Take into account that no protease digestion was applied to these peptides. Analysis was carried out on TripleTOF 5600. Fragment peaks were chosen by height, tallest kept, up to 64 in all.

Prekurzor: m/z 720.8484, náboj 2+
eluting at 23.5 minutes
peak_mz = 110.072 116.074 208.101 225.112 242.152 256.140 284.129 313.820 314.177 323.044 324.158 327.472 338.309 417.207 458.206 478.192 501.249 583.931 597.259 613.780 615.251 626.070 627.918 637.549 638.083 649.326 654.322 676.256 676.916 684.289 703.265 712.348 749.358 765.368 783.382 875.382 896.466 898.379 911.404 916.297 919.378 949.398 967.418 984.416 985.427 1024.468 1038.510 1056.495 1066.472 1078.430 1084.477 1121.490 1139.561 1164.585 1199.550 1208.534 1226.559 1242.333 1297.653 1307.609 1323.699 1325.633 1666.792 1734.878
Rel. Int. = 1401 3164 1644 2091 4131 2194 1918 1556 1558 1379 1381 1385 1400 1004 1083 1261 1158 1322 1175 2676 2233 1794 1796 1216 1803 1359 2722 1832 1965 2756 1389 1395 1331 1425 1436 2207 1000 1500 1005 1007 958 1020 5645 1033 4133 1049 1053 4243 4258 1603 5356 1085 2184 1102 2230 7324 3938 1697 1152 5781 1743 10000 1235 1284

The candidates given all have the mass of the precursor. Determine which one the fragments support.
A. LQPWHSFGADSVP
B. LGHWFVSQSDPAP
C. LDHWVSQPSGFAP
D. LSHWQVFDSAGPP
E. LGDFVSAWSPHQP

Option: A; peptide: LQPWHSFGADSVP.

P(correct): 99%
Assignments: b12+ 1325.633, b11-H2O+ 1208.534, b12-H2O+ 1307.609, y10-H2O+ 1084.477, b2+ 242.152, b11+ 1226.559, y1+ 116.074, b12-H2O++ 654.322, b11++ 613.780, y11+ 1199.550, b10+ 1139.561, y9-H2O+ 898.379, immonium H 110.072, precursor-NH3++ 712.348, b6+ 749.358, a12+ 1297.653, b10-H2O+ 1121.490, b9+ 1024.468, y4+ 417.207, b7+ 896.466